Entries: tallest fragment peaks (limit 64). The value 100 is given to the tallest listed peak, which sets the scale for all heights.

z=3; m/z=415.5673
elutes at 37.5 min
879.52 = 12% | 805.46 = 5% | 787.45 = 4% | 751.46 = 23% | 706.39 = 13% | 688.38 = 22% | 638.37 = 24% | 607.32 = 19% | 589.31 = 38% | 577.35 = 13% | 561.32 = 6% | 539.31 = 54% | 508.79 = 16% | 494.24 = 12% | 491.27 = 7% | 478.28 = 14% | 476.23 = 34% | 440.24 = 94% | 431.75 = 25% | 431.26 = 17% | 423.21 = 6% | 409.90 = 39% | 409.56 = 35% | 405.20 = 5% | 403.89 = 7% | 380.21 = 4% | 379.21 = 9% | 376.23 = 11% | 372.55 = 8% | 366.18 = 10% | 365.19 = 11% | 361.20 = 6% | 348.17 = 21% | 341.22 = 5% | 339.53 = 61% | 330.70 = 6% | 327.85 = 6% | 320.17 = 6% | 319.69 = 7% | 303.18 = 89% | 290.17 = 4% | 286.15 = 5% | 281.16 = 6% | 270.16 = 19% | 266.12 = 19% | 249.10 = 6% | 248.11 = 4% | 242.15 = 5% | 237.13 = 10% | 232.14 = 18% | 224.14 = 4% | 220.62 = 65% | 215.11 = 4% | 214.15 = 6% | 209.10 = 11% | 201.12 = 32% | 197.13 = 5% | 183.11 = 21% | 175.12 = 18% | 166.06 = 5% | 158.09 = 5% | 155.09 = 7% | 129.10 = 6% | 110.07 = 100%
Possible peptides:
1) EVHQLVVHAGR, 99%
PTMs: none
Molecular formula: C54H89N19O15
Mass error: +1.2 ppm
Protein match: Zinc finger protein 574 (ZNF574, Q6ZN55)
Residues: 623-633
Neutral mass: 1243.680 Da
Order taken from the database: none
What each peak is: {"imm(H)": 110.07, "y1-NH3": 158.09, "y1": 175.12, "a2": 201.12, "internal HA": 209.10, "internal QL-CO": 214.15, "y2-NH3": 215.11, "y4++": 220.62, "y2": 232.14, "internal VH": 237.13, "internal QL": 242.15, "internal HQ": 266.12, "y5++": 270.16, "y3-NH3": 286.15, "y3": 303.18, "y6++": 319.69, "y9+++": 339.53, "internal QLV": 341.22, "b3-H2O": 348.17, "internal VHQ": 365.19, "b3": 366.18, "y10+++": 372.55, "y7++": 376.23, "internal HQL": 379.21, "parent-H2O+++": 409.56, "parent-H2O+++ 13C": 409.90, "y4-NH3": 423.21, "y8-NH3++": 431.75, "y4": 440.24, "b4-H2O": 476.23, "internal VHQL": 478.28, "b4": 494.24, "y9++": 508.79, "y5": 539.31, "b5-H2O": 589.31, "b5": 607.32, "y6": 638.37, "b6-H2O": 688.38, "b6": 706.39, "y7": 751.46, "b7-H2O": 787.45, "b7": 805.46, "y8": 879.52}

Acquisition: Sample organism: Homo sapiens. The experiment used HCD for fragmentation.